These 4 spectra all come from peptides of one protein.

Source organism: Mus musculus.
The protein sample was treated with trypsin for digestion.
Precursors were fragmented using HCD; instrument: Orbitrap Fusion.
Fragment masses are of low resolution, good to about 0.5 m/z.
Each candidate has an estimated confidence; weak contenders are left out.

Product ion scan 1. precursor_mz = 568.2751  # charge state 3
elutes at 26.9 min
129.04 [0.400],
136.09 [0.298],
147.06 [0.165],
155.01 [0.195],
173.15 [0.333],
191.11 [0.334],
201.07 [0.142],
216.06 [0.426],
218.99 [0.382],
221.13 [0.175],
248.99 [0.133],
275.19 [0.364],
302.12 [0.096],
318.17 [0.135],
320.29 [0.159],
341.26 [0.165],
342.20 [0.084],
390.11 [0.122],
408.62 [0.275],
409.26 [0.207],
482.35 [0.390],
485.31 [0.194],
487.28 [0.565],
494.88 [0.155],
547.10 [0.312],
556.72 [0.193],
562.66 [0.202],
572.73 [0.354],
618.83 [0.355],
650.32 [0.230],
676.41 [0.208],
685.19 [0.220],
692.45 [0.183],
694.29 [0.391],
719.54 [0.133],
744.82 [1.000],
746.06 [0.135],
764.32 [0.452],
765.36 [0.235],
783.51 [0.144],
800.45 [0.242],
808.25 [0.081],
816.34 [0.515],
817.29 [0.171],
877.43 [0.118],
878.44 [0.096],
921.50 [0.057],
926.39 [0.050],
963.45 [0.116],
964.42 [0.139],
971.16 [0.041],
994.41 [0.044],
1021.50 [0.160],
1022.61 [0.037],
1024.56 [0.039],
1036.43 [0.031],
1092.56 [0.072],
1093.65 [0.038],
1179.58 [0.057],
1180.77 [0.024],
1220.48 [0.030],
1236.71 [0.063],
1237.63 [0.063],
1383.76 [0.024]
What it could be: {"M(ox)ATFGSAGSINYPDKK": "confident"}
Fragment ions: 129.04: y1-H2O, 136.09: Y immonium, 147.06: y1, 191.11: a2, 201.07: b2-H2O, 218.99: b2, 275.19: y2, 302.12: b3-H2O, 341.26: y9+++, 390.11: y3, 487.28: y4, 547.10: y10++, 618.83: y12++, 650.32: y5, 692.45: y13++, 764.32: y6, 765.36: y6 M+1, 808.25: b9-H2O, 877.43: y7, 921.50: b10-H2O, 964.42: y8, 1021.50: y9, 1022.61: y9 M+1, 1036.43: b11-NH3, 1092.56: y10, 1093.65: y10 M+1, 1179.58: y11, 1180.77: y11 M+1, 1236.71: y12, 1383.76: y13

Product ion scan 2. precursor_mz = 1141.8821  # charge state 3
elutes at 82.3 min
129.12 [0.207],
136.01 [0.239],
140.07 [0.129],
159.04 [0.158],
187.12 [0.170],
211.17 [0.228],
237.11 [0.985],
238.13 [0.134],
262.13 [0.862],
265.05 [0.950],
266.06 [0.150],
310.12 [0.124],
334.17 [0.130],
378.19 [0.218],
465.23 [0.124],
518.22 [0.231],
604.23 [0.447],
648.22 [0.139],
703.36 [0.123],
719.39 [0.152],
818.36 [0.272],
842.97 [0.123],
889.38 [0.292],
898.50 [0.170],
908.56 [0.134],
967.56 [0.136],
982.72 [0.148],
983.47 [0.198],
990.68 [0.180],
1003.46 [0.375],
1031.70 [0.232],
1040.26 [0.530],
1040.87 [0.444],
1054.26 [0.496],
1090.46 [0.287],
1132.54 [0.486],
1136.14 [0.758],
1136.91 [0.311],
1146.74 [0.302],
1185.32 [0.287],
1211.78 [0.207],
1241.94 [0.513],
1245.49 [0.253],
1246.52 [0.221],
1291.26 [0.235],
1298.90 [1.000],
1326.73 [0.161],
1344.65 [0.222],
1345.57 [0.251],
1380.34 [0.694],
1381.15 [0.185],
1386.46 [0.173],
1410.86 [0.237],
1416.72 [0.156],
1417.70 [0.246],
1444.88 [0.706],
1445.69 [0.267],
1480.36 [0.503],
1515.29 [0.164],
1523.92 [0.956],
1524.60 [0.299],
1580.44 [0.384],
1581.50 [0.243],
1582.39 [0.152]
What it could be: {"TYLSAEYNLETSRHEGLDVIENAVDNLDSR": "confident"}
Fragment ions: 136.01: Y immonium, 237.11: a2, 262.13: y2, 265.05: b2, 378.19: b3, 465.23: b4, 518.22: b5-H2O, 604.23: y5, 719.39: y6, 818.36: y7, 889.38: y8, 1003.46: y9, 1040.26: b18++, 1054.26: y28+++, 1090.46: b19++, 1132.54: y10, 1136.14: parent-H2O+++, 1146.74: b20++, 1185.32: y21++, 1241.94: y22++, 1245.49: y11, 1246.52: y11 M+1, 1298.90: y23++, 1344.65: y12, 1380.34: y24++, 1410.86: b25++, 1444.88: y25++, 1480.36: y26++, 1523.92: y27++, 1524.60: b27++, 1580.44: y28++

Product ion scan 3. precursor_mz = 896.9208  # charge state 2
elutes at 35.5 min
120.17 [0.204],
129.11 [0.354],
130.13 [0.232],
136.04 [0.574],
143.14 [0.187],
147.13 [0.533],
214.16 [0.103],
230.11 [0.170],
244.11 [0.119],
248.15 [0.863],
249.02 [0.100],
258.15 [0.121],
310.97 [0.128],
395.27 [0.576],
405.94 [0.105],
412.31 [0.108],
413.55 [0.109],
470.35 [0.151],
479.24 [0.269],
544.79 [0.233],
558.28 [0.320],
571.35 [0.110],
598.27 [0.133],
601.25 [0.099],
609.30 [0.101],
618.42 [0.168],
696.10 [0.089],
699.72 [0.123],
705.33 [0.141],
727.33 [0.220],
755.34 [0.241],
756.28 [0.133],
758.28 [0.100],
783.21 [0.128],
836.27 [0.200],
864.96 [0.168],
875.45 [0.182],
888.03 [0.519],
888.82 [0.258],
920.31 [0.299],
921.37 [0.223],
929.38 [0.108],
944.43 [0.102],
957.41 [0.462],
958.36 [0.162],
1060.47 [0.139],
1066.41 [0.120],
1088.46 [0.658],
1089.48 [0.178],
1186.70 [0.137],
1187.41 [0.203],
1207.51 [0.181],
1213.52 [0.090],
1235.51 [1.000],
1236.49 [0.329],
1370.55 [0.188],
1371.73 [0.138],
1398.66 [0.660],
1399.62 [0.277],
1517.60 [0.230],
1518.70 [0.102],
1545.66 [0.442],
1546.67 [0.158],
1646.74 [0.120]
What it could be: {"RANQQETEMFYFTK": "confident"}
Fragment ions: 120.17: F immonium, 129.11: a1, 136.04: Y immonium, 147.13: y1, 230.11: y2-H2O, 248.15: y2, 395.27: y3, 470.35: b4 or b8-H2O++, 479.24: b8++, 544.79: b9++, 558.28: y4, 598.27: b5, 618.42: b10++, 705.33: y5, 727.33: b6, 836.27: y6, 888.03: parent-H2O++, 957.41: b8, 958.36: b8 M+1, 1060.47: a9, 1066.41: y8, 1088.46: b9, 1089.48: b9 M+1, 1207.51: a10, 1235.51: b10, 1236.49: b10 M+1, 1398.66: b11, 1399.62: b11 M+1, 1545.66: b12, 1546.67: b12 M+1, 1646.74: b13

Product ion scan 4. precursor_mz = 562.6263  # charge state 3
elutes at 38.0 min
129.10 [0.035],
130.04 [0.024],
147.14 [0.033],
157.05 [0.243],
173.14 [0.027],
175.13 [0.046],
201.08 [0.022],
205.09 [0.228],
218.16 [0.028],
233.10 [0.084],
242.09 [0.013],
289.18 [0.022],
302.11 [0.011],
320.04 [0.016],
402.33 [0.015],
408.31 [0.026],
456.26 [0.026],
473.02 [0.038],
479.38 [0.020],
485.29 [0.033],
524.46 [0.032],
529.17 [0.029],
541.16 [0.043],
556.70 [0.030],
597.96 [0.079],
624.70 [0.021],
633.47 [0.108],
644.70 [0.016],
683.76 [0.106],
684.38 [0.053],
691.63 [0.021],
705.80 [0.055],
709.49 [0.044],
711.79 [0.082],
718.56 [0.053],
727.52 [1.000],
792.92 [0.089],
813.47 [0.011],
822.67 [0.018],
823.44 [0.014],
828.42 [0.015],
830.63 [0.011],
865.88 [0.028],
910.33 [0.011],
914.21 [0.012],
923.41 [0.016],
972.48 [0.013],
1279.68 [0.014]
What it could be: {"TMSTALHELRELER": "confident"}
Fragment ions: 157.05: y1-H2O, 175.13: y1, 205.09: a2, 233.10: b2, 408.31: y6++, 473.02: y7++, 485.29: y12+++, 541.16: y8++, 556.70: parent-H2O+++, 597.96: y9++, 633.47: y10++, 683.76: y11++, 718.56: y12-H2O++, 727.52: y12++, 792.92: y13++

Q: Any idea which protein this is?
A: SLIT-ROBO Rho GTPase-activating protein 3 (Srgap3, Q812A2).

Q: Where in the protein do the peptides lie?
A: TYLSAEYNLETSRHEGLDVIENAVDNLDSR (283-312), RANQQETEMFYFTK (429-442), MATFGSAGSINYPDKK (914-929), TMSTALHELRELER (967-980).

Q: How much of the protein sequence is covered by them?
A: They account for 74 of the protein's 1099 residues (7%).